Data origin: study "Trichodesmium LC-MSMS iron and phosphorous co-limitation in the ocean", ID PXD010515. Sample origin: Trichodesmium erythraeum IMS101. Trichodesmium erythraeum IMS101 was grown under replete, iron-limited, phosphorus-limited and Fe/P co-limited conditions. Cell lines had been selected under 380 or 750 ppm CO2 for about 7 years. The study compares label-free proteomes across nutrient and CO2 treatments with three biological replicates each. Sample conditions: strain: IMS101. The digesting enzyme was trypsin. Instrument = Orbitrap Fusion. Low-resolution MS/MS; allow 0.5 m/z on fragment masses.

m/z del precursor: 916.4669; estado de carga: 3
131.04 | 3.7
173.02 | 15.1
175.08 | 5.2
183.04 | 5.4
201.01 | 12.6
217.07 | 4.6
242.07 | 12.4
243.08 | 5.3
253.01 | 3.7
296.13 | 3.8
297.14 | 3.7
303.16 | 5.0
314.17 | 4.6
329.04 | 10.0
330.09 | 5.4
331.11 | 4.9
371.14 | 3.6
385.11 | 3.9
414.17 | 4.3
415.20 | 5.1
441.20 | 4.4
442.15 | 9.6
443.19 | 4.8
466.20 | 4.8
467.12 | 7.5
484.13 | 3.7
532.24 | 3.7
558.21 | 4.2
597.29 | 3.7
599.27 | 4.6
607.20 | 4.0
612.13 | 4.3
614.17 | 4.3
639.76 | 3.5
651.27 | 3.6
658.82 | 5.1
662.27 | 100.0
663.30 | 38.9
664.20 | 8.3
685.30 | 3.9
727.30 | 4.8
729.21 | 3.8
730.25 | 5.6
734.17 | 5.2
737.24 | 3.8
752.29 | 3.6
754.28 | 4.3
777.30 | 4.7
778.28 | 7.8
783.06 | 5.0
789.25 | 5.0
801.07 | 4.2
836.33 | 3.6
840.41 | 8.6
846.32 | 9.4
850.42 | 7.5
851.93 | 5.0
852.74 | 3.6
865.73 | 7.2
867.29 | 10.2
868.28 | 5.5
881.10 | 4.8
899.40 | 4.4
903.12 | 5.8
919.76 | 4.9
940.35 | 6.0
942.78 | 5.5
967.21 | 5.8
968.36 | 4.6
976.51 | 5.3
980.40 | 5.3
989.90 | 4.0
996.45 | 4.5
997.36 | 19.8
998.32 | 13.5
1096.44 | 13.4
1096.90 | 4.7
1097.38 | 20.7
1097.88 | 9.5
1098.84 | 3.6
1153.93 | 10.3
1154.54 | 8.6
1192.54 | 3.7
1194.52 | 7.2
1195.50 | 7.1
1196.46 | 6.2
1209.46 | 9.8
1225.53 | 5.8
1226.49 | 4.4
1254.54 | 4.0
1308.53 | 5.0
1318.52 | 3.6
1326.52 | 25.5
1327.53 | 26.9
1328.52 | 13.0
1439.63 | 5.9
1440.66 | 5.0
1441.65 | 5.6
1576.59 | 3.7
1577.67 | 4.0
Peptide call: ISLQLTDATLDHITEVGYDPVYGAR [near certain, 99%]
PTMs: none
Chemical formula: C122H191N31O41
Monoisotopic mass: 2746.3814 Da
Mass error: -0.9 ppm
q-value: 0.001
Measured neutral mass: 2746.379 Da
Residues whose order the peaks leave open: I1-S2, T6-L10, P20-V21, G23-A24
Matched peaks: 173.02 [a2], 175.08 [y1], 183.04 [b2-H2O], 201.01 [b2], 296.13 [b3-H2O], 303.16 [y3], 314.17 [b3], 442.15 [b4], 466.20 [y4], 662.27 [y6], 663.30 [y6 isotope], 754.28 [b7-NH3], 777.30 [y7], 846.32 [y15^2+], 867.29 [b16-H2O^2+ or b16-NH3^2+], 940.35 [y8], 997.36 [y9], 998.32 [y9 isotope], 1096.44 [y10], 1097.38 [y20^2+], 1153.93 [y21^2+], 1154.54 [b11-NH3], 1225.53 [y11], 1226.49 [y11 isotope], 1326.52 [y12], 1439.63 [y13], 1440.66 [y13 isotope], 1576.59 [y14], 1577.67 [y14 isotope]